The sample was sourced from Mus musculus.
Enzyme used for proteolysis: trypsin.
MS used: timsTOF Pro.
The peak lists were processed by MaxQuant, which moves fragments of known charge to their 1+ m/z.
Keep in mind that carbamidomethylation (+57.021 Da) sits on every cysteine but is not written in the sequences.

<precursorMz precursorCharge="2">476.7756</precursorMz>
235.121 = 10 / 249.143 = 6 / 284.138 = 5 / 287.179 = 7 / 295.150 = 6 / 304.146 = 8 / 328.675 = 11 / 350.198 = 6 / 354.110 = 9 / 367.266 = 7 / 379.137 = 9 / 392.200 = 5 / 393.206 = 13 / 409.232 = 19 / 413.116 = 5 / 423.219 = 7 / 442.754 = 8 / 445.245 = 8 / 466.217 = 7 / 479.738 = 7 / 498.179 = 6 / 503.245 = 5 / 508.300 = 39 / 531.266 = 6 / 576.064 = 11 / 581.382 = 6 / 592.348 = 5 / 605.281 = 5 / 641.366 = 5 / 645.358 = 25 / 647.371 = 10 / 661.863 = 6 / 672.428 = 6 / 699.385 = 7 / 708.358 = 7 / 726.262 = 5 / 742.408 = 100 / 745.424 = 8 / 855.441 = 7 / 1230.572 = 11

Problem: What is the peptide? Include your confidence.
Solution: PIPHVPHR, almost certain, 99%

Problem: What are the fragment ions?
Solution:
m/z 742.408: y6
m/z 508.300: y4
m/z 645.358: y5
m/z 409.232: y3
m/z 235.121: int PH
m/z 295.150: y2-17
m/z 392.200: y3-17
m/z 641.366: b6

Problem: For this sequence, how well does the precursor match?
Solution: Calculated m/z 476.7774 implies an error of -3.8 ppm.

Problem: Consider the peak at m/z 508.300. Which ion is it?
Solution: Ion y4 is the peak at m/z 508.300: the last 4 residues (VPHR), charge 1+.